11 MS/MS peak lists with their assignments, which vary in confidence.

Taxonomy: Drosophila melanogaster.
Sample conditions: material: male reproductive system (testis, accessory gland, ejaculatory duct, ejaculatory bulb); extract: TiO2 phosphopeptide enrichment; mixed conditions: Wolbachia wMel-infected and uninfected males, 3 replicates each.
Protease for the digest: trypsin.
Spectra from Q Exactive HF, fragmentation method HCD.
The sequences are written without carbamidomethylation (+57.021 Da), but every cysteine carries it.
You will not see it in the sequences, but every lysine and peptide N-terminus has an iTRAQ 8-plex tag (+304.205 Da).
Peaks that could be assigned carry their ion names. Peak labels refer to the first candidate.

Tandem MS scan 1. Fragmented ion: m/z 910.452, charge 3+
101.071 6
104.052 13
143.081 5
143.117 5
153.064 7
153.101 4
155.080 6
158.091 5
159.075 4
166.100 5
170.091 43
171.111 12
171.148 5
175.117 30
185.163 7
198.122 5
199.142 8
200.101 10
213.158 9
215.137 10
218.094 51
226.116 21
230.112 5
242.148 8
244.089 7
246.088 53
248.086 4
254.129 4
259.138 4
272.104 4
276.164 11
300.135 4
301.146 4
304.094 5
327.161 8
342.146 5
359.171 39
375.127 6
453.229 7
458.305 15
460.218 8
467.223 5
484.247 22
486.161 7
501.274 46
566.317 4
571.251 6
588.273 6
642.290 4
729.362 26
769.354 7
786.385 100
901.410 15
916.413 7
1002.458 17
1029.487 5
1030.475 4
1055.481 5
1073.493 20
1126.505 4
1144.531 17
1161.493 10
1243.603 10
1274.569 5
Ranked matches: unidentified

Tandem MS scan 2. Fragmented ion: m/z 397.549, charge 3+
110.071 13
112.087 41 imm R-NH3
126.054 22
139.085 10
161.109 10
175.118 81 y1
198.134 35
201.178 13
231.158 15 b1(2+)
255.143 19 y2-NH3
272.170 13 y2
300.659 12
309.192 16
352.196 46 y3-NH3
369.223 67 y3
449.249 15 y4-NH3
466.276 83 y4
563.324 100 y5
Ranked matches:
- RS[Phospho]PPPPR - near certain, 98%
Monoisotopic mass: 1189.6276 Da | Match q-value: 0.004

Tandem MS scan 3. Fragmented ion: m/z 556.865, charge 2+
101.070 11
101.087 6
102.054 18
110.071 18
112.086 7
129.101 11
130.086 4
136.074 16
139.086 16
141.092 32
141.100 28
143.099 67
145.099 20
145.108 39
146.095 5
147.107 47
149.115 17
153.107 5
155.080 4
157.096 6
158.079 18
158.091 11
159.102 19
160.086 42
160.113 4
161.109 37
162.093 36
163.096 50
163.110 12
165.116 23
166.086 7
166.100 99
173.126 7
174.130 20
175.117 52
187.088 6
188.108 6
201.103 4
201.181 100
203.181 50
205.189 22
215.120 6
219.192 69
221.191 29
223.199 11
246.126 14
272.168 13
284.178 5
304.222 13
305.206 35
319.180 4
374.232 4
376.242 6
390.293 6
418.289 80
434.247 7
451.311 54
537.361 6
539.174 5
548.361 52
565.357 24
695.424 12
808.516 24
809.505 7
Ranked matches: unidentified

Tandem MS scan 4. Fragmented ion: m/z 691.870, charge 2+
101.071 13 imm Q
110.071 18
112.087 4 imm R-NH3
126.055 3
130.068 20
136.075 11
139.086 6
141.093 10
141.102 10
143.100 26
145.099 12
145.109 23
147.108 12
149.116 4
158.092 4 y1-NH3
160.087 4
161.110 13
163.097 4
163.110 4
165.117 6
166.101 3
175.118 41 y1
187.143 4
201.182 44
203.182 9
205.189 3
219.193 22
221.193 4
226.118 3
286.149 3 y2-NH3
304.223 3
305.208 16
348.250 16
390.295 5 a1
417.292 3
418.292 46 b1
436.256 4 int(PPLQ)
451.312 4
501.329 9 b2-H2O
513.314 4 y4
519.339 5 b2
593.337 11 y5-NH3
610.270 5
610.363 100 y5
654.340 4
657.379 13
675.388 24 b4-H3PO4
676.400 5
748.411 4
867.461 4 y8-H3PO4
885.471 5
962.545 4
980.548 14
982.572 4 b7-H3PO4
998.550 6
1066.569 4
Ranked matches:
- LTSS[Phospho]PPLQR - likely, 80%
- LTS[Phospho]SPPLQR - long shot, 15%

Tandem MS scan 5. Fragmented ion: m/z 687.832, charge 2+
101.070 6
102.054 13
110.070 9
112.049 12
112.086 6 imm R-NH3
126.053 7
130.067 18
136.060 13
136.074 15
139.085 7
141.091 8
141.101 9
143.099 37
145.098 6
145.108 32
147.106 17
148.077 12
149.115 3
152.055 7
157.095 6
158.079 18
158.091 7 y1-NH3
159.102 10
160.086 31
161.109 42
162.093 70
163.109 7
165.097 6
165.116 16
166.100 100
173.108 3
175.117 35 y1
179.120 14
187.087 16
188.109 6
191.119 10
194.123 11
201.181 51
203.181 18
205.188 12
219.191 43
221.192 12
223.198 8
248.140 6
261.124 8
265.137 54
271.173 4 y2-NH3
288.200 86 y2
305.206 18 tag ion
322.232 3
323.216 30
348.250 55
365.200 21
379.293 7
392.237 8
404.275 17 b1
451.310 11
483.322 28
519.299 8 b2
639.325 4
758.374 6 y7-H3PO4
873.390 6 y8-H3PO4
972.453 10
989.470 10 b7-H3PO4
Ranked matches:
- VDS[Phospho]NATDLR - likely, 65%
- VDSNAT[Phospho]DLR - long shot, 15%

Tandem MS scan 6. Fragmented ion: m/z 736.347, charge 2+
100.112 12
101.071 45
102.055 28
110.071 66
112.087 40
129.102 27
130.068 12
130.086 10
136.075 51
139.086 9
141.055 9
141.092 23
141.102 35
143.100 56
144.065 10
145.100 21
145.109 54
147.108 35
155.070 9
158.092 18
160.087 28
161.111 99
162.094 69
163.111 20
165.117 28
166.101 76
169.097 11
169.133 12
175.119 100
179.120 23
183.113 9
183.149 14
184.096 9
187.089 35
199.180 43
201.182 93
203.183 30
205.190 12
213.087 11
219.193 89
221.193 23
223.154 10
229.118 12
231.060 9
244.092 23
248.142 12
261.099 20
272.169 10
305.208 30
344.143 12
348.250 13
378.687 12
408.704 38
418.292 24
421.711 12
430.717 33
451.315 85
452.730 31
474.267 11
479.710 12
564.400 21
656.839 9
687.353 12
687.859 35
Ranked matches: no peptide assigned

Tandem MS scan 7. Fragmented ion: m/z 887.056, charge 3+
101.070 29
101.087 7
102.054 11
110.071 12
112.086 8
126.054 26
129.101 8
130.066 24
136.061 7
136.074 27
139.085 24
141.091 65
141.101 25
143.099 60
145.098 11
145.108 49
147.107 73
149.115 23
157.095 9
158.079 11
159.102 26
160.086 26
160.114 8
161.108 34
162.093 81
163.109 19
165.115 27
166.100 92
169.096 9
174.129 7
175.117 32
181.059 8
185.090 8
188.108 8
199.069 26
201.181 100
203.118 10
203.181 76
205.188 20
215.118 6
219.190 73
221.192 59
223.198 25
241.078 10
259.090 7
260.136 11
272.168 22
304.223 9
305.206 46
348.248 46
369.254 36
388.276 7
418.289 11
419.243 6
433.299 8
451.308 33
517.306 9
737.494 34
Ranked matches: unidentified

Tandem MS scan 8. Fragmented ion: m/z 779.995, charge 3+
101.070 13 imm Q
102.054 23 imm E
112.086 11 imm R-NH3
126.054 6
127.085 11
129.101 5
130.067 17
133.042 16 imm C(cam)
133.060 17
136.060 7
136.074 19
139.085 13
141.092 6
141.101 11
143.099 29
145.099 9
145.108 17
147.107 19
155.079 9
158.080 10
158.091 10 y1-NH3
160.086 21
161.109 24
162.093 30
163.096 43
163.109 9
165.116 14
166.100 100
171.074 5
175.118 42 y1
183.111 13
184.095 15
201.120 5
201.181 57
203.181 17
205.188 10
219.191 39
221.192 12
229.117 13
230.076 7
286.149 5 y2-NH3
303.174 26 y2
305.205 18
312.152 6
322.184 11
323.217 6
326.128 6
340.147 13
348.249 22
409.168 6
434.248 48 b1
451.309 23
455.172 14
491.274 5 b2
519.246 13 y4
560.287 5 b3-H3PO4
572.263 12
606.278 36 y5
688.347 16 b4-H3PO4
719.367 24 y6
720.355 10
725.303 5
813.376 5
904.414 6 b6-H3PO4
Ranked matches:
- EGS[Phospho]QTDCNDDLLSSEQR - likely, 70%
- EGSQT[Phospho]DCNDDLLSSEQR - long shot, 25%

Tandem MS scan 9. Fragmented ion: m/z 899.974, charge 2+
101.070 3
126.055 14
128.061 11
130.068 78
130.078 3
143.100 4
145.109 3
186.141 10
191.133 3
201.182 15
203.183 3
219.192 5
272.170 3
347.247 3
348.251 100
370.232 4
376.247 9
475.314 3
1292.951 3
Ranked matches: unknown

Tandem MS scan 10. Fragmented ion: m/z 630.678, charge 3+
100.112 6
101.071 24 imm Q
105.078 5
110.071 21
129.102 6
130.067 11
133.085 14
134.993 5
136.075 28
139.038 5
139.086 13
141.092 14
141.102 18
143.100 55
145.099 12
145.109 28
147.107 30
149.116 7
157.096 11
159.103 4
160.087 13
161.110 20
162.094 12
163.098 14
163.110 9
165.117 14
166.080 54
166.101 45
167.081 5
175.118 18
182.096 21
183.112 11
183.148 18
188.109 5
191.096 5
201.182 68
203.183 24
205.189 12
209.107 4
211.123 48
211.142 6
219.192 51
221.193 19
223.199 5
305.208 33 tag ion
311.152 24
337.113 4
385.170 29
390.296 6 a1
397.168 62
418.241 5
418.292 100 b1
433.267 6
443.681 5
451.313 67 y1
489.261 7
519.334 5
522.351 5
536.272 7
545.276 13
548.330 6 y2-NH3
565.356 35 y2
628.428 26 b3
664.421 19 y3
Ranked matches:
- LPLS[Phospho]SDTQVNK - long shot, 20%
- LPLSS[Phospho]DTQVNK - long shot, 15%
- LPLSSDT[Phospho]QVNK - long shot, 10%

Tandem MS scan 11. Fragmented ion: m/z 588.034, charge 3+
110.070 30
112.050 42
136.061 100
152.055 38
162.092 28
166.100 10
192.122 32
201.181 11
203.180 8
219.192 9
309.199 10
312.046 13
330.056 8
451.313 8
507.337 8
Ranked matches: no peptide assigned